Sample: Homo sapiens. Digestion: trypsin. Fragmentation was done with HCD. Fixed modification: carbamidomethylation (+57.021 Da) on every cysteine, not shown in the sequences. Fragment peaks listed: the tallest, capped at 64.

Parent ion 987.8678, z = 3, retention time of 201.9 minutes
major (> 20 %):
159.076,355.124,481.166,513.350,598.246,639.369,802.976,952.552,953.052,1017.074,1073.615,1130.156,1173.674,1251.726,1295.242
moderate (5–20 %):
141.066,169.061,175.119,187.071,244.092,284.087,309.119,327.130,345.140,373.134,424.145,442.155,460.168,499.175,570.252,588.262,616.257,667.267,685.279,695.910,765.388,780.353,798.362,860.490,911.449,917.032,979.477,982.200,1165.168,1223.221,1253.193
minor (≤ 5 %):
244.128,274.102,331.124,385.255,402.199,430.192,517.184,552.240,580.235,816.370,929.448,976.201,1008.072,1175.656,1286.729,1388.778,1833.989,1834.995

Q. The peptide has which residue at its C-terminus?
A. Residue: arginine (R).

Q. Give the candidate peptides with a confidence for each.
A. EGN(deam)ASGVSLLEALDTILPPTRPTDKPLR
Chance of being right: 99%

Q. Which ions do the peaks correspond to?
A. 175.119 is y1, 385.255 is y3, 513.350 is y4, 639.369 is y11²⁺, 695.910 is y12²⁺, 802.976 is y14²⁺, 860.490 is y15²⁺, 917.032 is y16²⁺, 952.552 is y17²⁺, 1017.074 is y18²⁺, 1073.615 is y19²⁺, 1130.156 is y20²⁺, 1173.674 is y21²⁺, 1251.726 is y23²⁺, 1295.242 is y24²⁺, 187.071 is b2, 373.134 is b4, 460.168 is b5, 517.184 is b6, 616.257 is b7, 816.370 is b9, 929.448 is b10, 1008.072 is y18-H2O²⁺, 1165.168 is y21-NH3²⁺, 1286.729 is y24-NH3²⁺, 169.061 is b2-H2O, 284.087 is b3-H2O, 355.124 is b4-H2O, 442.155 is b5-H2O, 499.175 is b6-H2O, 598.246 is b7-H2O, 685.279 is b8-H2O, 798.362 is b9-H2O, 911.449 is b10-H2O, 159.076 is a2, 274.102 is a3, 345.140 is a4, 588.262 is a7, 982.200 is precursor-NH3³⁺, 244.092 is internal GN(deam)A, 244.128 is internal DK, 331.124 is internal GN(deam)AS, 953.052 is y17²⁺ iso1

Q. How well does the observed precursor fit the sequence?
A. By calculation the m/z is 987.8679, which means an error of -0.1 ppm.

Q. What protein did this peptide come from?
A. Elongation factor 1-alpha 2 (EEF1A2, Q05639), residues 220 to 247.

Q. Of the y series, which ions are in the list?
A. y1, y3, y4, y11, y12, y14, y15, y16, y17, y18, y19, y20, y21, y23 and y24.